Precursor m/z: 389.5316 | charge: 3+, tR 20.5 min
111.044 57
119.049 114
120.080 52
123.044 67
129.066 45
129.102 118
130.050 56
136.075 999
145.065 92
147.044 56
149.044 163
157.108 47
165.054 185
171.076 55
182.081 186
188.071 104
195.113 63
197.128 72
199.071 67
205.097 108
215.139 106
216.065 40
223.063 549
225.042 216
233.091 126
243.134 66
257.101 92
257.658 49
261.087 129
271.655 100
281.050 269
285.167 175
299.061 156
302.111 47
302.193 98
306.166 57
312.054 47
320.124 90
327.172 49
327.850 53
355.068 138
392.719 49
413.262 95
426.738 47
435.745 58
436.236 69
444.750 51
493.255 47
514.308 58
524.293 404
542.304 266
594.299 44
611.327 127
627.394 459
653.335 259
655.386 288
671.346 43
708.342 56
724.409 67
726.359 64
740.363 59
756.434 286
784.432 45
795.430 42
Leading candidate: RQKELESNY
Probability correct: 99%
Runners-up: none found
Mods: none; Precursor mass error: +0.2 ppm; Cleavages seen: 7 of 8; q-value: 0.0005; Taxon: Homo sapiens; Precursor neutral mass: 1165.573 Da; Stretches of unproven order: R1-Q2
Fragment matches:
- imm(Y), 136.075
- y1, 182.081
- b4^2, 271.655
- b2, 285.167
- b6^2, 392.719
- b3, 413.262
- b7^2, 436.236
- b8^2, 493.255
- a4, 514.308
- b4-18, 524.293
- b4, 542.304
- a5, 627.394
- b5, 655.386
- a6, 756.434
- b6, 784.432

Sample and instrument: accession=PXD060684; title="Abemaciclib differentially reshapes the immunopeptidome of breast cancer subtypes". Organism of origin: Homo sapiens. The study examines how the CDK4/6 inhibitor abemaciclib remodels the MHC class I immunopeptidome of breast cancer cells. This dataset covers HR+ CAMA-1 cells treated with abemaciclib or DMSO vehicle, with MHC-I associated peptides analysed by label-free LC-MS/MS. Sample details: strain: CAMA-1; material: cell line; health: breast adenocarcinoma (HR+); treatment: abemaciclib. Protease: none. The instrument was LTQ FT.